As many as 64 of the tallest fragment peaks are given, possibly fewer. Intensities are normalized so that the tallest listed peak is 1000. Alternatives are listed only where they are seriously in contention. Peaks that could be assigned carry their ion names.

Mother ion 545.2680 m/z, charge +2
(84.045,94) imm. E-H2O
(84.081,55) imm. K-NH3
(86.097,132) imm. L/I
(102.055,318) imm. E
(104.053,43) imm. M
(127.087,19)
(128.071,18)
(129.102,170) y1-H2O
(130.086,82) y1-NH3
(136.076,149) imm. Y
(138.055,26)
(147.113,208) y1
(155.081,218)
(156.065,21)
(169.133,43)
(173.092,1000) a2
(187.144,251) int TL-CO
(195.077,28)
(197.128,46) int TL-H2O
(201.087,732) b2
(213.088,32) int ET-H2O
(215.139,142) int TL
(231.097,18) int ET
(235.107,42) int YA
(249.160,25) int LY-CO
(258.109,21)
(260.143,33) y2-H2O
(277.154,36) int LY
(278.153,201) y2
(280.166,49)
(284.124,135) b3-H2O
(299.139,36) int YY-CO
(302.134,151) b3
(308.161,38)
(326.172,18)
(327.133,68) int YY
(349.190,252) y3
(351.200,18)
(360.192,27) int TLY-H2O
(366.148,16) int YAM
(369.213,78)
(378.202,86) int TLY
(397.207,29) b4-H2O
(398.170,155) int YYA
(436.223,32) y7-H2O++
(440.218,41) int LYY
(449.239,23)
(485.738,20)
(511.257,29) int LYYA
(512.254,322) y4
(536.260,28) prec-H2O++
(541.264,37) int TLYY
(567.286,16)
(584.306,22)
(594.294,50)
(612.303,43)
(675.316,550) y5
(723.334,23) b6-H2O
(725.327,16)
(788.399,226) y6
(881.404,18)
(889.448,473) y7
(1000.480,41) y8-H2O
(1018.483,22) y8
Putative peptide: AETLYYAMK
Posterior probability: 99%
Formula: C50H76N10O15S | Monoisotopic mass: 1088.5212 Da | Mass error: +0.2 ppm | Backbone bonds with an ion: 8 of 8 | Species: Homo sapiens | Order not shown by the fragments: none

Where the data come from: The analysed material came from Homo sapiens. How were the ions fragmented? By HCD.